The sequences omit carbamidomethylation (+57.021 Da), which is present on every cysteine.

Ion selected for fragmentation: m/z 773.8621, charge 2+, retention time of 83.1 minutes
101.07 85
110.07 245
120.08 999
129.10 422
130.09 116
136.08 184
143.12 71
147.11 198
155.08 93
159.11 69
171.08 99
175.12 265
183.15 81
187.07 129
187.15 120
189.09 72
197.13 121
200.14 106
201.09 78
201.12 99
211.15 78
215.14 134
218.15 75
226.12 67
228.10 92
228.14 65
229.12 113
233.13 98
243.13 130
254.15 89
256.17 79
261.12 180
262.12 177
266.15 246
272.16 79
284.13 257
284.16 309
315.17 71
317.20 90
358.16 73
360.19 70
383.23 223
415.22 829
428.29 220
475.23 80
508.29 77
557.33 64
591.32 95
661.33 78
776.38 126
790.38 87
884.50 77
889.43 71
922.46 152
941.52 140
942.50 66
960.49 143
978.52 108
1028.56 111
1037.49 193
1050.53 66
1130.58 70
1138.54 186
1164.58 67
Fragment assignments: y1 at 175.12, y4 at 508.29, y8 at 922.46, y9 at 1037.49, y10 at 1138.54, b3 at 262.12, immonium H at 110.07, immonium F at 120.08, immonium Y at 136.08
Suggested sequence: GGFFTN[Deamidated]GGYHGIYR - 90%
Elemental formula: C72H95N19O20
Calculated monoisotopic mass: 1545.7001 Da
Error: +6.2 ppm
Intensity explained: 26%
Bond coverage: 6 of 13
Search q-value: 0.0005
Species: Candida albicans
Observed mass: 1545.710 Da
Residues whose order the peaks leave open: G1-F3, G7-H10, G11-Y13

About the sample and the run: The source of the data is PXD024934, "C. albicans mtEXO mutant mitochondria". Organism of origin: Candida albicans. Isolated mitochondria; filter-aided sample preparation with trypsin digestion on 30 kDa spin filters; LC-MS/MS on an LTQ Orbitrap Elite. Recorded for this sample: material: isolated mitochondria; extract: FASP trypsin digest. Digested with trypsin. The instrument was LTQ Orbitrap Elite, and the fragmentation method was HCD.